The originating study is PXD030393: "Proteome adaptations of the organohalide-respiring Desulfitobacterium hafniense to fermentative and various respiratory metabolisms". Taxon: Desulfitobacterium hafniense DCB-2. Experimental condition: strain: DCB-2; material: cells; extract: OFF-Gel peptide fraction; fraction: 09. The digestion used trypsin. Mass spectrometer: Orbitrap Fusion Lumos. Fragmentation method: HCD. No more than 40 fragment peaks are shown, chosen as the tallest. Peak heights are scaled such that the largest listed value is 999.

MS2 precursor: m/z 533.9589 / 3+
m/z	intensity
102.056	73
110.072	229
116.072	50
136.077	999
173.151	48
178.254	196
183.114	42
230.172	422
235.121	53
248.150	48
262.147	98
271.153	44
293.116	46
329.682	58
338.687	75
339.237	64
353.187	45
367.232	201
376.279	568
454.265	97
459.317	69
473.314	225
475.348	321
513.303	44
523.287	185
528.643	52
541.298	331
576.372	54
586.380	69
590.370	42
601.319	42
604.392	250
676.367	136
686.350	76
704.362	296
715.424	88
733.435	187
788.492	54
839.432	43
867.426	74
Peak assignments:
y1	376.279
y2	475.348
y3	604.392
y4	733.435
b1	367.232
b2	454.265
b3	541.298
b3++	271.153
b4	704.362
b5	867.426
y3-H2O	586.380
y4-H2O	715.424
b3-H2O	523.287
b3-H2O++	262.147
b4-H2O	686.350
a1	339.237
a3	513.303
a4	676.367
a5	839.432
int. YE	293.116
immonium E	102.056
immonium H	110.072
immonium Y	136.077
intact tag	230.172
Rank 1: [+229.1629]-HSSYYEQ[+0.9840]VK[+229.1629], 0.99
Molecular formula: C67[13C]8H112N14[15N]2O22; Calculated monoisotopic mass: 1598.8346 Da; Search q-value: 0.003; Organism: Desulfitobacterium hafniense; Measured neutral mass: 1598.855 Da